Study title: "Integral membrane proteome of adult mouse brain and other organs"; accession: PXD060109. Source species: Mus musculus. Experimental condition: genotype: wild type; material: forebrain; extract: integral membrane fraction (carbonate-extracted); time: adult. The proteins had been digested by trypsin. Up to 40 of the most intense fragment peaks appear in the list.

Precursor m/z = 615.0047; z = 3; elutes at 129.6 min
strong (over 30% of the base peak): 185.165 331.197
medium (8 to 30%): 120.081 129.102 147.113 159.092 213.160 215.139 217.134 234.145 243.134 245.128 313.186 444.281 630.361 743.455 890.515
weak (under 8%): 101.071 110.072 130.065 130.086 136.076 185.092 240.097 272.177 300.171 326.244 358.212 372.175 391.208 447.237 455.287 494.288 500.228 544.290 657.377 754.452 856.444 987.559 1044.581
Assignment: LVIEEQSGPFIWIPSK
Confidence in the match: 0.99
Elemental formula: C88H135N19O24; Protein: Disks large homolog 2 (Dlg2, Q91XM9); Location: 834-849; Precursor neutral mass: 1841.992 Da
What each peak is: 331.197 -> y3, 185.165 -> a2, 213.160 -> b2, 630.361 -> y5, 159.092 -> imm. W, 444.281 -> y4, 743.455 -> y6, 234.145 -> y2, 217.134 -> int. PF-CO, 147.113 -> y1, 243.134 -> int. IE, 120.081 -> imm. F, 245.128 -> int. PF, 129.102 -> y1-H2O, 890.515 -> y7, 313.186 -> y3-H2O, 215.139 -> int. IE-CO, 300.171 -> int. IW, 358.212 -> int. PFI, 372.175 -> int. IEE, 544.290 -> y14+++, 272.177 -> int. IW-CO, 987.559 -> y8, 494.288 -> y8++, 185.092 -> int. PS, 856.444 -> b8, 130.086 -> y1-NH3, 101.071 -> imm. Q, 326.244 -> b3, 1044.581 -> y9, 447.237 -> int. FIW, 455.287 -> b4, 657.377 -> int. PFIWI